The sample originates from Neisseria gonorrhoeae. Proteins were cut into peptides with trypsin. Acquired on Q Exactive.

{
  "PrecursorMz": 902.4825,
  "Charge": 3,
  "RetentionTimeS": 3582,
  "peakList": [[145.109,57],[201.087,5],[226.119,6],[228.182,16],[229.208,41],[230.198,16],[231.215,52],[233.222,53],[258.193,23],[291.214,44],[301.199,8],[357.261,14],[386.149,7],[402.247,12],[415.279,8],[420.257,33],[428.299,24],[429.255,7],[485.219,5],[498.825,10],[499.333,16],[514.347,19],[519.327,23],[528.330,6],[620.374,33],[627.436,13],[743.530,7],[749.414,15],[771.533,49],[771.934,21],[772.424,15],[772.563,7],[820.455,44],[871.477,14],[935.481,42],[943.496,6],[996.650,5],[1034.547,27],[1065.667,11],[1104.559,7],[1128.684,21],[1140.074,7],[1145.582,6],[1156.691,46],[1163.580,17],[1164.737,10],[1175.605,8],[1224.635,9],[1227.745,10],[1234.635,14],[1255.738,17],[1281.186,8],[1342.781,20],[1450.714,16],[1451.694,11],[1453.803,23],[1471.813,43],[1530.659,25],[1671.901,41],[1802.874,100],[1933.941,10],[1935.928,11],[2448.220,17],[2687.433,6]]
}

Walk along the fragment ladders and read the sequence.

From precursor m/z 902.4825 and charge 3+, the neutral mass comes to 2704.426 Da.

Reading the y ions from the C-terminus, with water plus a proton (19.018) as the start:
y1 291.214: +272.196 = K(+144.10)
y2 420.257: +129.043 = E
y3 519.327: +99.070 = V
y4 620.374: +101.047 = T
y5 749.414: +129.040 = E
y6 820.455: +71.041 = A
y7 935.481: +115.026 = D
y8 1034.547: +99.066 = V
y9 1163.580: +129.033 = E
y10 1234.635: +71.055 = A
y12 1450.714: +216.079 = a gap that fits D + T, or E + S (order open)
Last y -> MH+ (whole peptide): 1254.72 = a gap, not read here

b series | from N-terminus | start H+ (1.007):
b1 258.193: +257.186 = L/I with the terminal +144.10
b2 357.261: +99.068 = V
b3 428.299: +71.038 = A
b4 499.333: +71.034 = A
b5 771.533: +272.200 = K(+144.10)
b7 996.650: +225.117 = a gap that fits P + Q (order open)
b8 1156.691: +160.041 = C(+57.02)
b? 1342.781: +186.090 = a gap that fits W, or S + V (order open)
b? 1471.813: +129.032 = E
b? 1671.901: +200.088 = a gap that fits A + E (order open)

b 1156.691 plus y 1450.714 differs from the neutral mass plus two protons by 99.04 = V
b 1342.781 plus y 1450.714 differs from the neutral mass plus two protons by 87.05 = S

Partial sequence: [+144.1021]-LVAAK[+144.1021]<225.117>C[+57.0215]VSEAEVDAETVEK[+144.1021]. L is written for L/I.

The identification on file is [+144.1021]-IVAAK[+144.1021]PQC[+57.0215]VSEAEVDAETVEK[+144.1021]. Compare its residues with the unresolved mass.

Gap 225.117 -> PQ (225.111)
Whole peptide: calculated 2704.432 Da, measured 2704.426.

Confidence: 99%
Fragment annotation: whole tag 145.109, internal EA 201.087, internal PQ 226.119, a1 230.198, b1 258.193, y1 291.214, b2 357.261, internal PQC[+57.0215] 386.149, y2-H2O 402.247, internal AAK[+144.1021] 415.279, y2 420.257, b3 428.299, internal PQC[+57.0215]V 485.219, b7++ 498.825, b4 499.333, internal VAAK[+144.1021] 514.347, y3 519.327, y4 620.374, y5 749.414, b5 771.533, b12++ 771.934, y6 820.455, y7 935.481, b15++ 943.496, b7 996.650, y8 1034.547, a8 1128.684, y9-H2O 1145.582, b8 1156.691, y9 1163.580, y20++ 1224.635, a9 1227.745, y10 1234.635, b9 1255.738, b10 1342.781, y12 1450.714, b11-H2O 1453.803, b11 1471.813, b13 1671.901, y20 2448.220